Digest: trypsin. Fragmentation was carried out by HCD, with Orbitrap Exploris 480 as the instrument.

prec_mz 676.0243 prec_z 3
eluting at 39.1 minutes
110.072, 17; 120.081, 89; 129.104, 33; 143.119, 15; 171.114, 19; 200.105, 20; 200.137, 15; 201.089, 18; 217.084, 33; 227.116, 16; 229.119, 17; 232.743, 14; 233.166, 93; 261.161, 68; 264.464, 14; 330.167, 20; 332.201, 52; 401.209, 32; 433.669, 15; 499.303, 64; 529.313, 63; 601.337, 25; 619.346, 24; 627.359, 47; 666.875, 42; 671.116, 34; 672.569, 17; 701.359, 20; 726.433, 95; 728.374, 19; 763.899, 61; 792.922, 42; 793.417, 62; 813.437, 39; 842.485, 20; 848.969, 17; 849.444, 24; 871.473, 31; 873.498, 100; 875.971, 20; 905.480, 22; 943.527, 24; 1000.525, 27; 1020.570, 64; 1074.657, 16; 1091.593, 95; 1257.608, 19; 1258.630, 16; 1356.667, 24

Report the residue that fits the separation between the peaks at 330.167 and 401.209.
The match is alanine (A): gap 71.042, residue mass 71.037.

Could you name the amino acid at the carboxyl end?
Lysine, symbol K.

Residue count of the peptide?
20 residues long.

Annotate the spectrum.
[(529.313, "y4"), (701.359, "y6 +GD"), (871.473, "y8 +GL"), (1000.525, "y9 +E"), (1257.608, "y12 +DAA"), (1356.667, "y13 +V"), (728.374, "y14++ +V"), (763.899, "y15++ +A"), (813.437, "y16++ +V"), (848.969, "y17++ +A"), (905.480, "y18++ +I"), (217.084, "b2 +TD"), (330.167, "b3 +I"), (401.209, "b4 +A"), (129.104, "y1-H2O")]

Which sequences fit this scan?
TDIAVAVVDAAEGLGDPERK (confidence 99%)

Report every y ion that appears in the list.
y4, y6, y8, y9, y12, y13, y14, y15, y16, y17 and y18.

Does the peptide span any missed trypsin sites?
1, C-terminal to R19.

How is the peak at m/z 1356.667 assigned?
Ion y13 is the peak at m/z 1356.667: the last 13 residues (VDAAEGLGDPERK), charge 1+.

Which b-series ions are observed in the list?
b2, b3 and b4.